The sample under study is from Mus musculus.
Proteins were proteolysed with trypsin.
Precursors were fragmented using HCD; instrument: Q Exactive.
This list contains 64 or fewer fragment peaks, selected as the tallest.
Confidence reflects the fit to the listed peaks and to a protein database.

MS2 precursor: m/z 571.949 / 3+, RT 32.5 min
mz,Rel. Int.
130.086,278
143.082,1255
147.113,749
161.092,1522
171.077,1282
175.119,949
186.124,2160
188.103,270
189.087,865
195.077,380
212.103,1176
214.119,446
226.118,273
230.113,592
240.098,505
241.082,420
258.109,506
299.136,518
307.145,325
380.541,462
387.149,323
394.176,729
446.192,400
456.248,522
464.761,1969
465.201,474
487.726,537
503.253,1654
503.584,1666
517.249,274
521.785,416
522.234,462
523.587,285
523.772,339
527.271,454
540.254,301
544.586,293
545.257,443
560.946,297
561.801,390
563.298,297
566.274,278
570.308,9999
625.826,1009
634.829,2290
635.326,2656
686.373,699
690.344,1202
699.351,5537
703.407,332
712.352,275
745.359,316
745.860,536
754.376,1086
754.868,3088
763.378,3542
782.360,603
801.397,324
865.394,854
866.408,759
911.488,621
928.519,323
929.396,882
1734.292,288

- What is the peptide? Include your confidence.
  STQEEPNPQPFQRR
Posterior probability: 99%

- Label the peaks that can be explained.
  161.092 = a2 | 171.077 = b2-H2O | 175.119 = y1 | 189.087 = b2 | 212.103 = internal PN | 226.118 = internal PQ | 230.113 = internal TQ | 240.098 = internal QE-H2O | 258.109 = internal QE | 299.136 = b3-H2O | 387.149 = internal QEE | 446.192 = b4 | 456.248 = y7-NH3^2 | 464.761 = y7^2 | 521.785 = y8^2 | 561.801 = y9-NH3^2 | 566.274 = p-NH3^3 | 570.308 = y9^2 | 625.826 = y10-H2O^2 | 634.829 = y10^2 | 635.326 = y10^2 iso1 | 686.373 = y5-NH3 | 690.344 = y11-H2O^2 | 699.351 = y11^2 | 703.407 = y5 | 754.376 = y12-H2O^2 | 754.868 = y12-NH3^2 | 763.378 = y12^2 | 911.488 = y7-NH3 | 928.519 = y7

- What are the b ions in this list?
  b2 and b4.

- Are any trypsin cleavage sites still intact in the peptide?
  Yes: after R13 (1 in all).

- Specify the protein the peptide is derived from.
  Coiled-coil domain-containing protein 80 (Ccdc80, Q8R2G6), residues 64 to 77.

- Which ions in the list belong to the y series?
  y1, y5, y7, y8, y9, y10, y11 and y12.